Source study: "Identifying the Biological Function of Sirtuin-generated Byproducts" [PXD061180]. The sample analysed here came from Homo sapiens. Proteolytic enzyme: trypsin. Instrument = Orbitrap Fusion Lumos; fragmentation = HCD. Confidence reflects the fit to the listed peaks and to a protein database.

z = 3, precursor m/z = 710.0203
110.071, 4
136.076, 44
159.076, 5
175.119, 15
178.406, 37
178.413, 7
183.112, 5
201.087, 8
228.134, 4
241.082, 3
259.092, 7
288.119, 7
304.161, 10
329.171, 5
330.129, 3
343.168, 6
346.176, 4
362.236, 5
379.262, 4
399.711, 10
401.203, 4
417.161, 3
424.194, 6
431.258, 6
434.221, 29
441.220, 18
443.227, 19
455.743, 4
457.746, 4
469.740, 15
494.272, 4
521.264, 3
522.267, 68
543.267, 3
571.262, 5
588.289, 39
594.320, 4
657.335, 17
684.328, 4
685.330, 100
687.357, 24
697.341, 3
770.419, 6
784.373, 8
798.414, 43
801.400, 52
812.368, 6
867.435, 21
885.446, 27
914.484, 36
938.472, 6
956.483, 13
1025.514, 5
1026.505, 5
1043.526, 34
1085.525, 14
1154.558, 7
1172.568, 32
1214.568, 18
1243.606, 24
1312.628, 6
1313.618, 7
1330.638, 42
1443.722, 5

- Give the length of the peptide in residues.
  15 residues in total.

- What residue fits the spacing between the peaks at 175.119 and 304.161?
  A gap of 129.042 fits glutamate (E), residue mass 129.043.

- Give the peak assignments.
  110.071 is immonium H, 136.076 is immonium Y, 159.076 is internal SA, 175.119 is y1, 201.087 is internal AE, 228.134 is internal LN, 241.082 is internal EE-H2O, 259.092 is internal EE, 288.119 is internal SAE, 304.161 is y2, 330.129 is internal AEE, 362.236 is b1, 401.203 is y6++, 417.161 is internal SAEE, 424.194 is y3-NH3, 441.220 is y3, 457.746 is y7++, 494.272 is a2, 522.267 is b2, 571.262 is y4-NH3, 588.289 is y4, 657.335 is a3, 685.330 is b3, 687.357 is y5, 770.419 is a4, 784.373 is y6-NH3, 798.414 is b4, 801.400 is y6, 867.435 is b5-H2O, 885.446 is b5, 914.484 is y7, 938.472 is b6-H2O, 956.483 is b6, 1025.514 is y8-H2O, 1026.505 is y8-NH3, 1043.526 is y8, 1085.525 is b7, 1154.558 is y9-H2O, 1172.568 is y9, 1214.568 is b8, 1243.606 is y10, 1312.628 is y11-H2O, 1313.618 is y11-NH3, 1330.638 is y11, 1443.722 is y12

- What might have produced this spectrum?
  [TMTpro]-GC[Carbamidomethyl]YLSAEELNVFHER, probability 99%

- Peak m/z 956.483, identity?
  m/z 956.483 corresponds to b6, i.e. the first 6 residues (GCYLSA), charge 1+.

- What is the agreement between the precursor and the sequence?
  +0.5 ppm, based on a calculated m/z of 710.0199.

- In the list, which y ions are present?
  y1, y2, y3, y4, y5, y6, y7, y8, y9, y10, y11 and y12.

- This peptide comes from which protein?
  Guanine deaminase (GDA, Q9Y2T3), residues 280 to 294.